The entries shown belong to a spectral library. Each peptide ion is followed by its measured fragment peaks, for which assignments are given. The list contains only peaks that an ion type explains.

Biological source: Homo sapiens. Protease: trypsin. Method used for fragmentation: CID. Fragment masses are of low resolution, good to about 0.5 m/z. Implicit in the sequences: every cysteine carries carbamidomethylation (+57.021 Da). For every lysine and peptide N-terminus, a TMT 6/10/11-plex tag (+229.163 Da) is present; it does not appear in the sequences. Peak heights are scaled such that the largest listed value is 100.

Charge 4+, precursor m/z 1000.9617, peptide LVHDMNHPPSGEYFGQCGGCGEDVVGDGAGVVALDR
'403.30' '11' <y3>
'474.31' '34' <y4>
'475.28' '10' <y4 isotope>
'538.72' '10' <b7^2>
'573.40' '53' <y5>
'574.36' '15' <y5 isotope>
'672.33' '13' <y6>
'729.41' '61' <y7>
'730.42' '23' <y7 isotope>
'772.39' '13' <b12^2>
'800.44' '10' <y8>
'857.38' '34' <y9>
'956.12' '18' <b15^2>
'972.42' '21' <y10>
'973.54' '9' <y10 isotope>
'1020.08' '18' <b16^2>
'1029.50' '100' <y11>
'1100.11' '10' <b17^2>
'1128.55' '45' <y12>
P(correct): 99%

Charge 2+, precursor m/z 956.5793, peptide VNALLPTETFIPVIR
'443.22' '13' <b2>
'484.28' '14' <y4>
'486.26' '10' <a3>
'514.25' '30' <b3>
'599.49' '8' <a4>
'627.27' '57' <b4>
'740.35' '74' <b5>
'741.41' '12' <b5 isotope>
'845.43' '19' <y7>
'920.47' '11' <b7-H2O>
'947.77' '31' <precursor-H2O^2>
'1067.54' '14' <b8>
'1172.63' '100' <y10>
'1173.71' '33' <y10 isotope>
'1285.66' '20' <y11>
'1286.66' '15' <y11 isotope>
'1398.85' '10' <y12>
'1428.76' '12' <b11>
'1583.98' '14' <y14>
'1585.03' '9' <y14 isotope>
P(correct): 99%

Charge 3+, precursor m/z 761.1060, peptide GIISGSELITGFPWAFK
'376.17' '30' <y1>
'377.13' '7' <y1 isotope>
'513.29' '10' <b3>
'523.27' '33' <y2>
'524.25' '11' <y2 isotope>
'550.51' '32' <b9^2>
'592.26' '9' <y8^2 or b10-H2O^2>
'594.28' '16' <y3>
'601.23' '39' <b10^2>
'620.57' '100' <b11-H2O^2>
'629.55' '17' <b11^2>
'703.25' '71' <b12^2>
'780.29' '6' <y4>
'877.36' '79' <y5>
'880.46' '25' <b15^2>
'954.01' '13' <b16^2>
'986.49' '7' <b8>
'1024.38' '7' <y6>
'1081.39' '11' <y7>
'1099.47' '8' <b9>
'1404.71' '13' <b12>
P(correct): 99%